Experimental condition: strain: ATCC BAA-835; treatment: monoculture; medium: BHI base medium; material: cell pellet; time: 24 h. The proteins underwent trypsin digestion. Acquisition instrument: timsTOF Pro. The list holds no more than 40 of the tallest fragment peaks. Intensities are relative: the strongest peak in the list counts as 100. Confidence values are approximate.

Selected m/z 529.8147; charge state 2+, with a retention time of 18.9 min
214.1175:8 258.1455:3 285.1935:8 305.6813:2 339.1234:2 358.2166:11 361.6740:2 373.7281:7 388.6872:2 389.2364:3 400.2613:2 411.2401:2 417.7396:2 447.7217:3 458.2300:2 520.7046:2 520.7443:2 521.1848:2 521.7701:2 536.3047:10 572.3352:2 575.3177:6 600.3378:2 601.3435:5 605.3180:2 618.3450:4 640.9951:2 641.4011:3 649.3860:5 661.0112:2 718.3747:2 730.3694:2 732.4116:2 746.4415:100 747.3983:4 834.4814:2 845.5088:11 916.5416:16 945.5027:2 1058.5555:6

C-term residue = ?
That is lysine (K).

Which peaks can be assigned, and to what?
389.2364 y3 +IEK
536.3047 y4 +F
649.3860 y5 +I
746.4415 y6 +P
373.7281 y6++
845.5088 y7 +V
916.5416 y8 +A
214.1175 b3 +AAA
258.1455 y2-H2O
600.3378 int(PIFIE)

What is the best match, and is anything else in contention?
AAAVPIFIEK 0.99

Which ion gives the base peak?
The annotation at m/z 746.4415 is y6, which stands for the last 6 residues (PIFIEK), charge 1+.

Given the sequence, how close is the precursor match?
By calculation the m/z is 529.8159, which means an error of -2.2 ppm.

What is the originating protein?
NAD-dependent epimerase/dehydratase (Amuc_0029, B2UL87), residues 182 to 191.